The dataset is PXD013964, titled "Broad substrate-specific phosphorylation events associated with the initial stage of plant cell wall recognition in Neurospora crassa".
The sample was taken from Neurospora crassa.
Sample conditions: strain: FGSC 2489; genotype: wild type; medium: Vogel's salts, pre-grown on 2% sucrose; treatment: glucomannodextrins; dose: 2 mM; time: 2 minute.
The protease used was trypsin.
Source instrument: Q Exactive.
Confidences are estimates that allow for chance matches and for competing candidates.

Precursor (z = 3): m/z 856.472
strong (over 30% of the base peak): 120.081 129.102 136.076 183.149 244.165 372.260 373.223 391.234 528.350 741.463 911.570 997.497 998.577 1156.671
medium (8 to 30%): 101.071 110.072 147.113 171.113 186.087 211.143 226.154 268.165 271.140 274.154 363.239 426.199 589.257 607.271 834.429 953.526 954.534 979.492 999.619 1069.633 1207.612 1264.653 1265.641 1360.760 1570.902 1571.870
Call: KYVPTSGTYPLGFSASGINVGVKPK
Estimated confidence: 0.99
Close rivals: none
Calculated mass: 2566.3795 Da; Explained intensity: 81%; Bonds covered: 13 of 24; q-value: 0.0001; From protein: Arginine biosynthesis bifunctional protein ArgJ, mitochondrial (B9K17.150, A7UWD5); Measured neutral mass: 2566.394 Da
Fragment ions: y1+ at 147.113, y2+ at 244.165, y3+ at 372.260, y5+ at 528.350, y7+ at 741.463, y9+ at 911.570, y11+ at 1069.633, y12+ at 1156.671, y14+ at 1360.760, y16+ at 1570.902, b3+ at 391.234, b8+ at 834.429, b9+ at 997.497, b12+ at 1264.653, y1-H2O+ at 129.102, y2-H2O+ at 226.154, b2-H2O+ at 274.154, b3-H2O+ at 373.223, b9-H2O+ at 979.492, a3+ at 363.239, int LG at 171.113, int PL-CO at 183.149, int PL at 211.143, int PLG at 268.165, int NVG at 271.140, int PTSGTY at 607.271, immonium F at 120.081, immonium Y at 136.076